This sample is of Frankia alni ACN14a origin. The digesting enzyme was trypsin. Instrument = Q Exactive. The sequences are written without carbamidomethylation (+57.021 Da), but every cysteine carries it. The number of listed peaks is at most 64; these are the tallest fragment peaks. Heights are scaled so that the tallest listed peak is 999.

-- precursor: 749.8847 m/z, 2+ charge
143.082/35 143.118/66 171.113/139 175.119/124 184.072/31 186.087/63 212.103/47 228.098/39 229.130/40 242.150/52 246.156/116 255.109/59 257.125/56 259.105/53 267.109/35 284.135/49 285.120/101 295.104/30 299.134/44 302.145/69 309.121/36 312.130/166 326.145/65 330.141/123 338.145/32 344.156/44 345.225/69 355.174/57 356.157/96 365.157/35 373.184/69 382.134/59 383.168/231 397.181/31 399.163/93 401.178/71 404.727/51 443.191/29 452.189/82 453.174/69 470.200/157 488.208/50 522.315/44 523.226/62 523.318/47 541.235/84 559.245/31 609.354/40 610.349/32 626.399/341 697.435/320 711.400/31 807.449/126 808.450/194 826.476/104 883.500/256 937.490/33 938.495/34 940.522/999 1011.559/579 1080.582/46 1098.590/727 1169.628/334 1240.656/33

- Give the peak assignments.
  175.119 is y1 | 246.156 is y2 | 345.225 is y3 | 626.399 is y6 | 697.435 is y7 | 826.476 is y8 | 883.500 is y9 | 940.522 is y10 | 1011.559 is y11 | 1098.590 is y12 | 1169.628 is y13 | 1240.656 is y14 | 259.105 is b4 | 330.141 is b5 | 401.178 is b6 | 488.208 is b7 | 559.245 is b8 | 229.130 is y2-NH3 | 1080.582 is y12-H2O | 184.072 is b3-H2O | 312.130 is b5-H2O | 383.168 is b6-H2O | 470.200 is b7-H2O | 541.235 is b8-H2O | 302.145 is a5 | 373.184 is a6 | 143.082 is internal AA | 143.118 is internal VA-CO | 171.113 is internal VA | 186.087 is internal GGA | 257.125 is internal GGAA

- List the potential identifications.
  GSGGAASAGGEAPALVAR
Probability correct: 99%
Close rivals: nothing close

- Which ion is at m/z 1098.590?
  The signal at m/z 1098.590 corresponds to y12, namely the last 12 residues (SAGGEAPALVAR), charge 1+.

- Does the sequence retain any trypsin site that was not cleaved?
  Zero.

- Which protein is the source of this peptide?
  L-cysteine:1D-myo-inositol 2-amino-2-deoxy-alpha-D-glucopyranoside ligase (mshC, Q0RLV2), residues 378 to 395.

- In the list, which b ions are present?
  b4, b5, b6, b7 and b8.